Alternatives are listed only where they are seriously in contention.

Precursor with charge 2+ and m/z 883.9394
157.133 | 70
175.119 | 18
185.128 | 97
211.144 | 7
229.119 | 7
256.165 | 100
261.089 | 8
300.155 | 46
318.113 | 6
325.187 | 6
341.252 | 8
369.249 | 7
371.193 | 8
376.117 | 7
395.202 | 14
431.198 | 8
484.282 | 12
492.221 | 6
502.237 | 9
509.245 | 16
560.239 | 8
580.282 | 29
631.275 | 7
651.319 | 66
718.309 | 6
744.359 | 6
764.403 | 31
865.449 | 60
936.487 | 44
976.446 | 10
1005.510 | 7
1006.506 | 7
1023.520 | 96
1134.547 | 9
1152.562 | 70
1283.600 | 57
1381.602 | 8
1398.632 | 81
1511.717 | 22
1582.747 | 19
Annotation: [(256.17, "b3"), (185.13, "b2"), (1023.52, "y10"), (1398.63, "y13"), (1152.56, "y11"), (157.13, "a2"), (651.32, "y6"), (865.45, "y8"), (1283.60, "y12"), (300.16, "int(ALD)"), (936.49, "y9"), (764.40, "y7"), (580.28, "y5"), (1511.72, "y14"), (1582.75, "y15"), (175.12, "y1"), (509.25, "y4"), (395.20, "y3"), (1134.55, "y11-18"), (1381.60, "y13-17"), (431.20, "int(ALDM)"), (341.25, "a4"), (261.09, "int(ME)"), (1006.51, "y10-18+i"), (369.25, "b4"), (376.12, "int(DME)"), (1005.51, "y10-18"), (229.12, "int(LD)"), (744.36, "b7"), (492.22, "y4-17")]
First choice: AIALDMESATIAANGYR (almost certain, 99%)
Calculated monoisotopic mass: 1765.8669 Da | Precursor mass error: -1.5 ppm | Matched intensity: 93% | Bonds covered: 14 of 16 | Source protein: AMP nucleosidase (amn, Q5LM19) | Organism: Ruegeria pomeroyi | Neutral mass: 1765.864 Da | Order not fixed by the main ion series: A1-I2, G15-Y16

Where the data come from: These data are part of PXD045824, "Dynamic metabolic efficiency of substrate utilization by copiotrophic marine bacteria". Organisms in this study: Alteromonas macleodii and Ruegeria pomeroyi DSS-3. Conditions of this sample: strain: DSS-3; material: cells; medium: acetate. Peptides were produced with trypsin as the protease. Spectrometer: Orbitrap Fusion.